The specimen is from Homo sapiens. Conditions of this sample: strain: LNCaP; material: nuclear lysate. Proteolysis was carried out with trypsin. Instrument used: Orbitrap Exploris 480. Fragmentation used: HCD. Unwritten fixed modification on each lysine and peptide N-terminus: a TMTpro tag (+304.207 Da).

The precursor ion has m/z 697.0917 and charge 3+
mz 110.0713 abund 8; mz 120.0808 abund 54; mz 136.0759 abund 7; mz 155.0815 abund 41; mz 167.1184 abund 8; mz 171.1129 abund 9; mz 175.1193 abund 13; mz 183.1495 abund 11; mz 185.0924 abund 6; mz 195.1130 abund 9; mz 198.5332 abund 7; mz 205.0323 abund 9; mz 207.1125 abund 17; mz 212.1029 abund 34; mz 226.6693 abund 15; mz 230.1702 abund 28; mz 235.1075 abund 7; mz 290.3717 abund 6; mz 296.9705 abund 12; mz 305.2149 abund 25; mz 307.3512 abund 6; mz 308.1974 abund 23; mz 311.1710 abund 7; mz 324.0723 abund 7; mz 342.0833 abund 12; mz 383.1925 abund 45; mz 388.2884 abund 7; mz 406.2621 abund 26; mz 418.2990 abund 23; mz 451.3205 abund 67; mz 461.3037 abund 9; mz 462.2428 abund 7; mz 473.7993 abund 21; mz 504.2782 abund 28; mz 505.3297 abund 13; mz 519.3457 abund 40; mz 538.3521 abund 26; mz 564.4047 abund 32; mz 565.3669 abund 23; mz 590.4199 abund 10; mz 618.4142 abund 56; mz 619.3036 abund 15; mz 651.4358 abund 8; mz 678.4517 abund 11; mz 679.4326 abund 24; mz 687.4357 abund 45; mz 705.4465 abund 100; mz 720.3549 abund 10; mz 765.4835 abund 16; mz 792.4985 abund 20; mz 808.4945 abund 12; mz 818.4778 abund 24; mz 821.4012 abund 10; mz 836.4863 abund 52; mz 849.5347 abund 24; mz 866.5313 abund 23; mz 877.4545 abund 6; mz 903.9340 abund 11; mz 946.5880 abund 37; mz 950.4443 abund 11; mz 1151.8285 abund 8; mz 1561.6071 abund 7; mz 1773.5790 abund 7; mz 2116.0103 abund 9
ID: TLVSMPPLPGLDLK
Posterior probability: 99%
PTMs: only the fixed ones
Error: +0.9 ppm
Explained intensity: 56%
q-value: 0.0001
Taxon: Homo sapiens
Neutral mass: 2088.253 Da
Peak identities: internal-PG 155.0815, internal-PP-28 167.1184, internal-GL 171.1129, internal-PP 195.1130, intact tag 305.2149, internal-PPL 308.1974, internal-PGLD 383.1925, b1 406.2621, y1 451.3205, y6(2+) 473.7993, b2 519.3457, y2 564.4047, a3 590.4199, b3 618.4142, y3 679.4326, b4-18 687.4357, b4 705.4465, a5 808.4945, b5-18 818.4778, b5 836.4863, y5 849.5347, y6 946.5880